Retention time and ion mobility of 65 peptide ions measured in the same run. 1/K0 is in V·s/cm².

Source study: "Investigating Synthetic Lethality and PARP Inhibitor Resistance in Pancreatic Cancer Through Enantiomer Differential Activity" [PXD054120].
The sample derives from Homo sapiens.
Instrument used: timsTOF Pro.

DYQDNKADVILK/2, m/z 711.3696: 24.2 min, 1/K0 1.010
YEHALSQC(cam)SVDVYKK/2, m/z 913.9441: 20.1 min, 1/K0 1.146
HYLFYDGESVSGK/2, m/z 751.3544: 28.7 min, 1/K0 1.037
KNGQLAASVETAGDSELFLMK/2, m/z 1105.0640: 39.6 min, 1/K0 1.239
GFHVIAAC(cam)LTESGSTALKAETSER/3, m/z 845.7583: 35.1 min, 1/K0 1.154
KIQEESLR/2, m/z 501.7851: 13.1 min, 1/K0 0.850
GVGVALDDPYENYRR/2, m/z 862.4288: 29.9 min, 1/K0 1.107
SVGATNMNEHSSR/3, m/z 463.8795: 7.9 min, 1/K0 0.768
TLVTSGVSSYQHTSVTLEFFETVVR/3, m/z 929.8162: 58.3 min, 1/K0 1.168
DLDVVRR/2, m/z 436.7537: 17.9 min, 1/K0 0.791
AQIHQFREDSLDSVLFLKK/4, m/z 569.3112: 35.6 min, 1/K0 0.875
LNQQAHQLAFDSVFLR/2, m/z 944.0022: 39.3 min, 1/K0 1.172
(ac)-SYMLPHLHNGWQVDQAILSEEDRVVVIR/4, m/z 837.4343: 49.9 min, 1/K0 1.065
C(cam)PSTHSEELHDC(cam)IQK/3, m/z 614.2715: 15.3 min, 1/K0 0.873
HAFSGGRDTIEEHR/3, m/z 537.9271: 12.9 min, 1/K0 0.800
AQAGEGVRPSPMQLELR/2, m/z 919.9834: 29.7 min, 1/K0 1.152
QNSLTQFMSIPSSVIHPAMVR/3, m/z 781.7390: 48.7 min, 1/K0 1.048
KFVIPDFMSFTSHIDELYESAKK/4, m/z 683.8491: 51.7 min, 1/K0 0.949
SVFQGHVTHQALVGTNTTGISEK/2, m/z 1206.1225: 25.7 min, 1/K0 1.280
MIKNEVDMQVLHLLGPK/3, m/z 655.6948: 40.0 min, 1/K0 0.921
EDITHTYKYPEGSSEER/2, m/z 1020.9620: 20.0 min, 1/K0 1.133
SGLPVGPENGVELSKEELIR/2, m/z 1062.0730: 37.8 min, 1/K0 1.198
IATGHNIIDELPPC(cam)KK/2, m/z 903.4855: 26.5 min, 1/K0 1.159
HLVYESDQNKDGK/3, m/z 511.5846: 11.3 min, 1/K0 0.835
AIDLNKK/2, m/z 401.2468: 7.9 min, 1/K0 0.762
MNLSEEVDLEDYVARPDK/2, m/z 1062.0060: 40.1 min, 1/K0 1.224
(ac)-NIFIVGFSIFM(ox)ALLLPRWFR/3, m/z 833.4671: 55.1 min, 1/K0 1.051
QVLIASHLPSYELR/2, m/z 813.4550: 35.1 min, 1/K0 1.118
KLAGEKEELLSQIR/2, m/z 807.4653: 25.2 min, 1/K0 1.075
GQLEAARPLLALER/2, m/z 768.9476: 34.5 min, 1/K0 1.073
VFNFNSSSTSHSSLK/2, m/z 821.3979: 23.6 min, 1/K0 1.104
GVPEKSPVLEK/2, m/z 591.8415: 17.5 min, 1/K0 0.912
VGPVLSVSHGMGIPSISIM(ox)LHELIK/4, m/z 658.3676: 48.8 min, 1/K0 0.972
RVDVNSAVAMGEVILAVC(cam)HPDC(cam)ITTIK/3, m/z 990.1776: 49.3 min, 1/K0 1.202
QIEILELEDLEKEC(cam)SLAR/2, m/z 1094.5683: 45.5 min, 1/K0 1.296
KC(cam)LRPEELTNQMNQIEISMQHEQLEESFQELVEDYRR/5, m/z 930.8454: 49.0 min, 1/K0 1.091
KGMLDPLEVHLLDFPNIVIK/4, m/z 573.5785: 54.2 min, 1/K0 0.868
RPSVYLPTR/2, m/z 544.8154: 20.8 min, 1/K0 0.852
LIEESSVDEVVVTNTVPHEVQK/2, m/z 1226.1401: 35.3 min, 1/K0 1.380
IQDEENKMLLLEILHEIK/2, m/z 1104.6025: 49.0 min, 1/K0 1.232
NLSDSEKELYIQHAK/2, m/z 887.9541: 23.2 min, 1/K0 1.132
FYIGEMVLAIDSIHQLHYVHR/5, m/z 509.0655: 48.3 min, 1/K0 0.820
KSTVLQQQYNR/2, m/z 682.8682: 14.4 min, 1/K0 0.961
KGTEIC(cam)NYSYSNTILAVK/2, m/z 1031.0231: 33.4 min, 1/K0 1.201
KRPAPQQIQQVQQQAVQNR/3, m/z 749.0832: 18.7 min, 1/K0 0.900
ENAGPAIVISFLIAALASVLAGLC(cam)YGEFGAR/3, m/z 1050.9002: 58.9 min, 1/K0 1.251
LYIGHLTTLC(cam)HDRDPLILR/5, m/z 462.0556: 36.2 min, 1/K0 0.834
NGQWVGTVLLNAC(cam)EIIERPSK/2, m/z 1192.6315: 49.6 min, 1/K0 1.367
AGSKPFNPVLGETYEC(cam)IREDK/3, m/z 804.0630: 32.0 min, 1/K0 1.059
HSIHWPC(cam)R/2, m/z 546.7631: 15.6 min, 1/K0 0.854
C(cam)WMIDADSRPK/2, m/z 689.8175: 26.2 min, 1/K0 0.998
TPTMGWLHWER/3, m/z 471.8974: 37.2 min, 1/K0 0.785
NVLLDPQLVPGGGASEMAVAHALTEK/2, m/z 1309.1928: 47.3 min, 1/K0 1.353
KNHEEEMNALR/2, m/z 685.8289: 13.0 min, 1/K0 0.940
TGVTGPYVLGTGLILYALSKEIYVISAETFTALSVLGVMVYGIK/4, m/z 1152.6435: 58.9 min, 1/K0 1.366
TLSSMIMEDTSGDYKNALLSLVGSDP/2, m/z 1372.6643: 58.4 min, 1/K0 1.368
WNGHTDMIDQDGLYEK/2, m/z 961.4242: 30.1 min, 1/K0 1.123
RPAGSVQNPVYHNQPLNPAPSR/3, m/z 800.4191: 21.5 min, 1/K0 0.916
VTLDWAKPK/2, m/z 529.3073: 25.2 min, 1/K0 0.886
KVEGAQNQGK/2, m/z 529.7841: 3.9 min, 1/K0 0.829
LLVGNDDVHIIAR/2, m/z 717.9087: 32.4 min, 1/K0 1.055
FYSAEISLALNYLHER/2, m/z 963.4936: 48.1 min, 1/K0 1.280
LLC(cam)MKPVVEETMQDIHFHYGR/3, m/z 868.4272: 40.9 min, 1/K0 1.120
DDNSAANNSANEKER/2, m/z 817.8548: 7.4 min, 1/K0 1.007
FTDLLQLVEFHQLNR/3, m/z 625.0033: 50.0 min, 1/K0 0.895